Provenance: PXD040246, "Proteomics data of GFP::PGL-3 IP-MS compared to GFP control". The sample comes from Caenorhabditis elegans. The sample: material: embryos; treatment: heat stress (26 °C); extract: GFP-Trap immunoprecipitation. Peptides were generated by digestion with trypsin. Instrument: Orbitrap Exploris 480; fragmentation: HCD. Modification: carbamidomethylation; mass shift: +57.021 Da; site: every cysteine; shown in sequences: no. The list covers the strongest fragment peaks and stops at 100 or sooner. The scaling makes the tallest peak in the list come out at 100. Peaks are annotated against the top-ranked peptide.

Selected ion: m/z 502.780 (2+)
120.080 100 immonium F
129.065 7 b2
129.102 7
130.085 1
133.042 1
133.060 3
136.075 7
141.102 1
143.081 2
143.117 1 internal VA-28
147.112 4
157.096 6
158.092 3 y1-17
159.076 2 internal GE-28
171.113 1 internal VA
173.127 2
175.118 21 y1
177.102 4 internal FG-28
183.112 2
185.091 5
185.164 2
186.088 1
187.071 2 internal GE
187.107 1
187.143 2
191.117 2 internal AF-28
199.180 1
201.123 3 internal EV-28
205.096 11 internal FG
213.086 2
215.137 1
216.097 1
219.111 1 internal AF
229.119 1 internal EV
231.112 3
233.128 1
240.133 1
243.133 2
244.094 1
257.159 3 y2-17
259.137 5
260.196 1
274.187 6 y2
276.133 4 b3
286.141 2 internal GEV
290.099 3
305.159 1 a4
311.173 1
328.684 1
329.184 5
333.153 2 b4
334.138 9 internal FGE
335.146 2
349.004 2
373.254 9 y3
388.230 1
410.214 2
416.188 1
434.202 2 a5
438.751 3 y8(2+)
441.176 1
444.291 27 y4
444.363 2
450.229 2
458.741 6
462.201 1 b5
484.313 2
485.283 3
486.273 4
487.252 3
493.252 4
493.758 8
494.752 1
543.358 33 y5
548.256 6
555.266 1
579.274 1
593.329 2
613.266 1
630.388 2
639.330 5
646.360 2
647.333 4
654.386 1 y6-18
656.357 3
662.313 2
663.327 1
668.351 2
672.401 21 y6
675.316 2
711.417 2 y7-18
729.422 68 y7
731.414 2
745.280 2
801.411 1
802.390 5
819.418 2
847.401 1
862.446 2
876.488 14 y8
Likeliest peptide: GAFGEVAVVR (very high)
PTMs: none | Chemical formula: C45H73N13O13 | Bonds covered: 8 of 9 | Precursor neutral mass: 1003.545 Da